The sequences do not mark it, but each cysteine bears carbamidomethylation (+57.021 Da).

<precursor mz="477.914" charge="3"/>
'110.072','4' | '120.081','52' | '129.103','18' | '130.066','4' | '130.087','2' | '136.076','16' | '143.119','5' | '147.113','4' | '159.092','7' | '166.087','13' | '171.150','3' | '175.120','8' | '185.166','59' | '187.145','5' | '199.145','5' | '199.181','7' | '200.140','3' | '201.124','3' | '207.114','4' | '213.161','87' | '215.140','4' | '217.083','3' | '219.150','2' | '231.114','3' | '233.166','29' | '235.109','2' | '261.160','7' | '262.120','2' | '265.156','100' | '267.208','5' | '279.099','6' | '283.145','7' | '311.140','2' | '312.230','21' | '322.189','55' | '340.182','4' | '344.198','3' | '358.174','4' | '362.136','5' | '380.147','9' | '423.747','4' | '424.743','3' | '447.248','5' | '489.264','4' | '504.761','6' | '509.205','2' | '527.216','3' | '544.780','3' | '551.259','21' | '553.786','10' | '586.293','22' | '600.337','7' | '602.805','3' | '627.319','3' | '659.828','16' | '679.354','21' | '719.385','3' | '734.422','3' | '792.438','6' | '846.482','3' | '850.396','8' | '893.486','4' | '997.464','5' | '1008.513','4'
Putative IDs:
1. LFYDTIKGGDFR (prob. 99%)
Elemental formula: C67H98N16O19; Calculated mass: 1430.7194 Da; Cleavages seen: 9 of 11; Precursor neutral mass: 1430.720 Da; Residues whose order the peaks leave open: G8-D10
Fragment ions: 175.120 = y1+ | 322.189 = y2+ | 551.259 = y5+ | 679.354 = y6+ | 340.182 = y6++ | 792.438 = y7+ | 893.486 = y8+ | 447.248 = y8++ | 1008.513 = y9+ | 504.761 = y9++ | 586.293 = y10++ | 659.828 = y11++ | 261.160 = b2+ | 489.264 = b9-H2O++ | 233.166 = a2+ | 358.174 = int KGGD | 362.136 = int YDT-H2O | 380.147 = int YDT | 527.216 = int FYDT | 120.081 = Imm-F | 136.076 = Imm-Y

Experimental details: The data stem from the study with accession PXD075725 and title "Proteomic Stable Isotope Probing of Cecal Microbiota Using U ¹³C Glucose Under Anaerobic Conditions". Proteomic stable isotope probing was used to identify active members of mouse cecal microbiota that assimilate carbon from glucose. Cecal microbiota were incubated anaerobically in deoxygenated M9 medium with 100% U-13C glucose, and proteins were analysed by metaproteomics to measure 13C incorporation. Recorded for this sample: organism: mouse cecal microbiota; treatment: 100% U-13C glucose labelling; medium: deoxygenated M9 medium with 0.3 g/L sodium thioglycolate; setting: anaerobic incubation. The digesting enzyme was trypsin. The spectra come from Orbitrap Fusion Lumos, and fragmentation was by HCD.